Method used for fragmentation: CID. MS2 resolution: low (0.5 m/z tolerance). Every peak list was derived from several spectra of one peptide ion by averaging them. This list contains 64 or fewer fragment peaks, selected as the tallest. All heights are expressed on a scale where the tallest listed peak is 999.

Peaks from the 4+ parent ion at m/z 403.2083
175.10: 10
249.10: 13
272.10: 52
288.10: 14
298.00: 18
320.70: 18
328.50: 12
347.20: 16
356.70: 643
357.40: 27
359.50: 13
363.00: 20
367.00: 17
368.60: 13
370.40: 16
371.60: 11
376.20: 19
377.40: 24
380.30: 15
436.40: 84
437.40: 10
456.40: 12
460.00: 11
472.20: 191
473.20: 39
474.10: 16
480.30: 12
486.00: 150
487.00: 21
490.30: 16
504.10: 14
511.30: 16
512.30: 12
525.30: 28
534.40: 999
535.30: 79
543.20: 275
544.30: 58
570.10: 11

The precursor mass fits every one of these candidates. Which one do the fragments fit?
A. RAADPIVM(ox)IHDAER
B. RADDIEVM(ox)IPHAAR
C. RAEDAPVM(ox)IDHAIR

C, namely RAEDAPVM(ox)IDHAIR.

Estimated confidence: very high
Matched peaks:
b(5)++	272.10
y(9)+++	356.70
b(3)+	357.40
y(7)++	436.40
b(4)+	472.20
b(4)+ iso1	473.20
y(8)++	486.00
y(9)++	534.40
b(5)+	543.20
b(5)+ iso1	544.30